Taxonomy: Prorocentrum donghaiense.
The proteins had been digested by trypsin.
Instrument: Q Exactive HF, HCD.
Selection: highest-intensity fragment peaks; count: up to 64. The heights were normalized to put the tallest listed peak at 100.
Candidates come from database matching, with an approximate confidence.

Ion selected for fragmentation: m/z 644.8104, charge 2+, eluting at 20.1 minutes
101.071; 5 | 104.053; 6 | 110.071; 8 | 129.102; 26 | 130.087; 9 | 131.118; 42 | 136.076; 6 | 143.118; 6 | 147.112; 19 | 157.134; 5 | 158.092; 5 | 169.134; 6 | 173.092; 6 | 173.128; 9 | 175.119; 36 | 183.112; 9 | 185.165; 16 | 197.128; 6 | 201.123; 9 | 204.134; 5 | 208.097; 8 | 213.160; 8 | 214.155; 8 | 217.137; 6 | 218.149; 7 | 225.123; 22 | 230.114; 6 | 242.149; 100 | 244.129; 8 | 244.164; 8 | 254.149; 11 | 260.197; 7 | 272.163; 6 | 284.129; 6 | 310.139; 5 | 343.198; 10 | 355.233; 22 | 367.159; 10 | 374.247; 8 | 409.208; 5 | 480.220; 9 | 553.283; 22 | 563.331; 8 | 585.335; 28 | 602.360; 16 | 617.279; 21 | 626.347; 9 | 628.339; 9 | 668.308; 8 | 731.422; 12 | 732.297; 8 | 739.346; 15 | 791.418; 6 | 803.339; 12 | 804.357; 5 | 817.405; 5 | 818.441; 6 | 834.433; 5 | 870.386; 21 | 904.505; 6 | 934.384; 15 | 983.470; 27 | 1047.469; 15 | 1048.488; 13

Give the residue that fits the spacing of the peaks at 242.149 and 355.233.
The spacing comes out at 113.084. That corresponds to leucine or isoleucine (L/I), residue mass 113.084.

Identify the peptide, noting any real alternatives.
  LQLMADHGM[Oxidation]TR (high, 99%)

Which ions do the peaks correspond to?
101.071 (imm Q); 104.053 (imm M); 110.071 (imm H); 158.092 (y1-17); 175.119 (y1); 214.155 (a2); 225.123 (b2-17); 242.149 (b2); 355.233 (b3); 480.220 (y4); 553.283 (y5-64); 617.279 (y5); 668.308 (y6-64); 732.297 (y6); 739.346 (y7-64); 803.339 (y7); 870.386 (y8-64); 934.384 (y8); 983.470 (y9-64); 1047.469 (y9)

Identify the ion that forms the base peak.
For m/z 242.149, the assignment is b2: the first 2 residues (LQ), charge 1+.